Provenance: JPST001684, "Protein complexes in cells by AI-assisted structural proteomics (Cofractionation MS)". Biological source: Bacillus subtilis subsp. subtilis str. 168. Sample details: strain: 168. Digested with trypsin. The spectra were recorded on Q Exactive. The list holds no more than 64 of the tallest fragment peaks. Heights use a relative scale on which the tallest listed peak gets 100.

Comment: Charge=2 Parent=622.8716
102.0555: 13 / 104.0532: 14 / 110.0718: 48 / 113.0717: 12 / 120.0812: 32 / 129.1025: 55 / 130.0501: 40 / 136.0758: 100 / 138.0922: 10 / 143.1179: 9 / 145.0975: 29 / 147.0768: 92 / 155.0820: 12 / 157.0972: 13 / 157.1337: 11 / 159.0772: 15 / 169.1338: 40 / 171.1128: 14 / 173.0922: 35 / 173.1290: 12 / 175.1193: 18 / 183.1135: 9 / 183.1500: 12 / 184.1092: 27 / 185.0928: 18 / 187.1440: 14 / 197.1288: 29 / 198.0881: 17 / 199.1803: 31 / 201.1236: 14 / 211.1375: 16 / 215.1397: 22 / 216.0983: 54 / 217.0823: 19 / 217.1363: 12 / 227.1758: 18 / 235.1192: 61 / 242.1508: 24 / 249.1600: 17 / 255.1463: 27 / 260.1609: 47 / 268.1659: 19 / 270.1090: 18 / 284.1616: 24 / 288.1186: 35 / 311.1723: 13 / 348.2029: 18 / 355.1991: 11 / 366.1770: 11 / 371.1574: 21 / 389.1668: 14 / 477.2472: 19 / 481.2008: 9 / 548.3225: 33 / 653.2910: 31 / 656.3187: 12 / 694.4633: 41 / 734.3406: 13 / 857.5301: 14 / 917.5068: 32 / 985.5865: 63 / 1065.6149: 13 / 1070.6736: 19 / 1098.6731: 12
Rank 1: RLPLTLYQIQ
Estimated confidence: 65%
Competing matches: nothing close
Neutral mass: 1243.729 Da
Assignments: 147.0768 (y1 +Q), 260.1609 (y2 +I), 694.4633 (b6), 857.5301 (b7 +Y), 985.5865 (b8 +Q), 1098.6731 (b9 +I), 130.0501 (y1-NH3), 242.1508 (y2-H2O), 1070.6736 (a9), 136.0758 (imm Y)